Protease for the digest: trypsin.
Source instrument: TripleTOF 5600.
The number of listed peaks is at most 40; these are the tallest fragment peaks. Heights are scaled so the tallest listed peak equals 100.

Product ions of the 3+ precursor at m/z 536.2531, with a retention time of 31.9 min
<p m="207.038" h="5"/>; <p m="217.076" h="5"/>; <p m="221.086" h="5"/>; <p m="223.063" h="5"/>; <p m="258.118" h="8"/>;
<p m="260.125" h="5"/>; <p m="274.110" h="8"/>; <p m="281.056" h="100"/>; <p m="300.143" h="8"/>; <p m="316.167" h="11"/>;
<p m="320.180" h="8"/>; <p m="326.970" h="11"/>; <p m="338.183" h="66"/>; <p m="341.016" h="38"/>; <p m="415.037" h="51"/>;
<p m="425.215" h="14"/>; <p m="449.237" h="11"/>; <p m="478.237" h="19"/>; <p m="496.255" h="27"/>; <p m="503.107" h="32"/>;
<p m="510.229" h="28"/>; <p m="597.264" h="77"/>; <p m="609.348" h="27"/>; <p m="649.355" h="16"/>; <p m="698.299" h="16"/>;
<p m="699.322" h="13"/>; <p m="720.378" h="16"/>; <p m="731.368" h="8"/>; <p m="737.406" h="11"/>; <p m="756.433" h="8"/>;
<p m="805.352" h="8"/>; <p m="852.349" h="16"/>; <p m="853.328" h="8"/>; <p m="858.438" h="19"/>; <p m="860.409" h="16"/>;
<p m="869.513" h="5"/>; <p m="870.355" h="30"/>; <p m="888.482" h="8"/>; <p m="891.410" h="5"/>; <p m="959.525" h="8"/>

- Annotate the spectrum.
  - 510.229: y4
- 597.264: y5
- 698.299: y6
- 870.355: y8
- 338.183: b3
- 425.215: b4
- 496.255: b5
- 737.406: b7
- 852.349: y8-H2O
- 853.328: y8-NH3
- 478.237: b5-H2O
- 720.378: b7-NH3

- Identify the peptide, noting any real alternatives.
  SLHSAIQGDTSGDYR
Confidence: 0.99

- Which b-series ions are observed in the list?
  b3, b4, b5 and b7.

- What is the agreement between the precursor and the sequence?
  With a calculated m/z of 536.2534, the error comes to -0.5 ppm.